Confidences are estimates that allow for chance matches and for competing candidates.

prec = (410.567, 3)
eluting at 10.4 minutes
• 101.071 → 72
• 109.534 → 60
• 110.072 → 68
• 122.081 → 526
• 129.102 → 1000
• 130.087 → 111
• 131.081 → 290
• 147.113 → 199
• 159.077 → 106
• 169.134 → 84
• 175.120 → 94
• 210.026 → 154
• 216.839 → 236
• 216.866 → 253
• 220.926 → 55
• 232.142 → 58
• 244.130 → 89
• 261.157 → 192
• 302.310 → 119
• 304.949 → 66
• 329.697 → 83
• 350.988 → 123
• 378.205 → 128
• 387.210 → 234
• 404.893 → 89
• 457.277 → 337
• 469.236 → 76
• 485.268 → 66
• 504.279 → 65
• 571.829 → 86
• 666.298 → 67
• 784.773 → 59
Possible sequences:
1. SAKKDKDPVNK, 99%
Molecular formula: C52H92N16O18 | Calculated monoisotopic mass: 1228.6776 Da | Share of listed intensity explained: 57% | Backbone bonds with an ion: 6 of 10 | From protein: Small ribosomal subunit protein eS25 (RPS25, P62851) | Residues: 15-25 | Species: Homo sapiens | Precursor neutral mass: 1228.679 Da | Residues the ladder does not order: K3-K6, P8-V9
Explained peaks: y1-H2O = 129.102 | y1-NH3 = 130.087 | y2++ = 131.081 | y1 = 147.113 | b2 = 159.077 | y2-NH3 = 244.130 | y2 = 261.157 | b6++ = 329.697 | b7-H2O++ = 378.205 | b7++ = 387.210 | parent-NH3+++ = 404.893 | y4 = 457.277 | b9++ = 485.268 | y10++ = 571.829

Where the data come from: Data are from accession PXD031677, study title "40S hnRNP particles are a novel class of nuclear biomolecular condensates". The biological source of the sample is Homo sapiens. Digestion protease: trypsin.